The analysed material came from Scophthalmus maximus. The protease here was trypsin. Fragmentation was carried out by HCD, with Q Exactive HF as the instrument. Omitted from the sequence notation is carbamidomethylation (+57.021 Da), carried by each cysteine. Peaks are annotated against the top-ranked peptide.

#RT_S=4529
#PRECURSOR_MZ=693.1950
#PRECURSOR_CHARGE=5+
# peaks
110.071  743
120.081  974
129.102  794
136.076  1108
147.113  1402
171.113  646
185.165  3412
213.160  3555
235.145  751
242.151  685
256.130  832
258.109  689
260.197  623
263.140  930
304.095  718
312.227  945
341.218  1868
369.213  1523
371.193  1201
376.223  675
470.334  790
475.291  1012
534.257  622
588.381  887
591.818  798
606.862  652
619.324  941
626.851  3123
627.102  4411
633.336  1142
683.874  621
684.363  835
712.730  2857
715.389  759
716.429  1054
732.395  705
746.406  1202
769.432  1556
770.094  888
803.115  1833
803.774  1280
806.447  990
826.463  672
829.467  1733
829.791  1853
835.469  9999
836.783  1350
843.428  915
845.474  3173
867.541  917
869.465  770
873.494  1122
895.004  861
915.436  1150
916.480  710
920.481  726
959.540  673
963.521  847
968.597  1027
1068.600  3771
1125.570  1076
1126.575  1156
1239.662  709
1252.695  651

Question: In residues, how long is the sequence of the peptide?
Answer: It has 30 residues.

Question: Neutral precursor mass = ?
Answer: From (m/z − 1.00728) × 5 we get 3460.939 Da.

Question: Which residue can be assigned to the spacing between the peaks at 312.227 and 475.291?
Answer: The spacing comes out at 163.064. That corresponds to tyrosine (Y), residue mass 163.063.

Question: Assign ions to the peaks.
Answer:
110.07	imm(H)
129.10	y1-H2O
136.08	imm(Y)
147.11	y1
171.11	internal-GI
185.17	a2
213.16	b2
235.15	internal-VY-CO
242.15	internal-IQ
256.13	internal-PTG
258.11	internal-QE
263.14	internal-VY
312.23	b3
341.22	internal-LVQ
369.21	internal-LPTG
371.19	internal-IQE
376.22	internal-LVY
475.29	b4
534.26	internal-YIQE
588.38	b5
619.32	y5
712.73	y18^3+
716.43	b6
769.43	y20^3+
803.12	y21^3+
826.46	y14^2+
835.47	y22^3+
845.47	b7
869.47	y7
963.52	y16^2+
1068.60	y18^2+
1126.58	y9
1239.66	y10
1252.70	y22^2+

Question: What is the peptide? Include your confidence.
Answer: {"VLVYIQELPTGIPIHHSLVLIQEHLVQNMK": "99%"}

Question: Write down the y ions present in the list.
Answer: y1, y5, y7, y9, y10, y14, y16, y18, y20, y21 and y22.

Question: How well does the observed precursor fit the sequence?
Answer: Calculation gives m/z 693.1926, hence an error of +3.4 ppm.